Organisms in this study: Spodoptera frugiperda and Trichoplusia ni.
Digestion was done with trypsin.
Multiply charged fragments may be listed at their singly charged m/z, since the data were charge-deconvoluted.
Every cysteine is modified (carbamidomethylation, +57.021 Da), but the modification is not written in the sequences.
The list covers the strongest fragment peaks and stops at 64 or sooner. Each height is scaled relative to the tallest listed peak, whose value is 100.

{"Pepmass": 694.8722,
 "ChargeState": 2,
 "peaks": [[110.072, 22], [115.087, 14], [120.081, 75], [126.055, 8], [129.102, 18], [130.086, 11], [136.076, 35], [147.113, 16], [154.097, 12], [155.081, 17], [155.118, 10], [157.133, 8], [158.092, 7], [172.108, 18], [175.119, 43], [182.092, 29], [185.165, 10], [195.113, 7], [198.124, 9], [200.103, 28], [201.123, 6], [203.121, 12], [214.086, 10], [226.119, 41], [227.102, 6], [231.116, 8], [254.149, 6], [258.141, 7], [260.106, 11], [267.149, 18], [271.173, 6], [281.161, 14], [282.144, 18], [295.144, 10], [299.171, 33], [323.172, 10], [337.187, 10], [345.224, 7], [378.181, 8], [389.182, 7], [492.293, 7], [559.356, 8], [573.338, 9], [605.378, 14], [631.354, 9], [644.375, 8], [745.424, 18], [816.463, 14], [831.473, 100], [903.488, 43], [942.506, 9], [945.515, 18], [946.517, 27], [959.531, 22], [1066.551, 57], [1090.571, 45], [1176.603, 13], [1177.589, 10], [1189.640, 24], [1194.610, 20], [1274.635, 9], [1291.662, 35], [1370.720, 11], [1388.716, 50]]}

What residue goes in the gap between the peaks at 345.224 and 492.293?
Subtraction gives 147.069, which matches the residue mass of phenylalanine (F) (147.068).

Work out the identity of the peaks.
175.12: y1 +R; 345.22: y3 +GL; 492.29: y4 +F; 605.38: y5 +L; 831.47: y7 +PE; 959.53: y8 +Q; 1090.57: y9 +M; 1189.64: y10 +V; 200.10: b2 +QA; 299.17: b3 +V; 158.09: y1-NH3; 942.51: y8-NH3; 182.09: b2-H2O; 281.16: b3-H2O; 282.14: b3-NH3; 172.11: a2; 271.17: a3; 198.12: QP-CO internal; 203.12: VM-CO internal; 226.12: QP internal; 227.10: PE internal; 231.12: VM internal; 260.11: MQ internal; 120.08: Imm-F

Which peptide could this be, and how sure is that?
#1 QAVMQPELFGLR (prob. 99%)